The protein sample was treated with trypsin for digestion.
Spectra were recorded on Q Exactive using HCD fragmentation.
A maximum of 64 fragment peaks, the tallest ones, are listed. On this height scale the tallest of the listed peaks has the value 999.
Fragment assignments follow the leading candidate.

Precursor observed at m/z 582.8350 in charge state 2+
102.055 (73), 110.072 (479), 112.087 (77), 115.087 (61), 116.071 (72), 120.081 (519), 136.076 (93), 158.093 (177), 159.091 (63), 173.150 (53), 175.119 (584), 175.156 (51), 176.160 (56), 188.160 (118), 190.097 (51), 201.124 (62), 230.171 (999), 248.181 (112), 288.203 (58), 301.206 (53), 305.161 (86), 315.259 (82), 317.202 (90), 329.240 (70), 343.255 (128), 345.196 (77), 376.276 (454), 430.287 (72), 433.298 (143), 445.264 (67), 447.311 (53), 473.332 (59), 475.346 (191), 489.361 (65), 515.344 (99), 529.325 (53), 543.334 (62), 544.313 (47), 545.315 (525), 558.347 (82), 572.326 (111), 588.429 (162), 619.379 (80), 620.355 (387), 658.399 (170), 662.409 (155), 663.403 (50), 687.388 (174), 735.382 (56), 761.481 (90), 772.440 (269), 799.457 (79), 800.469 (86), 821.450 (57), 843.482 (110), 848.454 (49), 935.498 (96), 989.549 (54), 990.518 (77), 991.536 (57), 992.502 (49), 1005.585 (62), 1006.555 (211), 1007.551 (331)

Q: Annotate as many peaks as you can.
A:
175.119: y1
620.355: y5
735.382: y6
848.454: y7
317.202: b1
430.287: b2
545.315: b3
658.399: b4
772.440: b5
843.482: b6
158.093: y1-NH3
305.161: y2-NH3
112.087: Imm-R-NH3
120.081: Imm-F
230.171: cleaved tag

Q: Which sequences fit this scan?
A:
- [+229.1629]-SLDINAFR, 99%

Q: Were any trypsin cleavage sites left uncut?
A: Zero.

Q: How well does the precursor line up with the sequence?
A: Using the theoretical m/z of 582.8324, one obtains an error of +4.5 ppm.

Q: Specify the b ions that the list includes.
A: b1, b2, b3, b4, b5 and b6.

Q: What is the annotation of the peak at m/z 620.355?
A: m/z 620.355: y5, the last 5 residues (INAFR), charge 1+.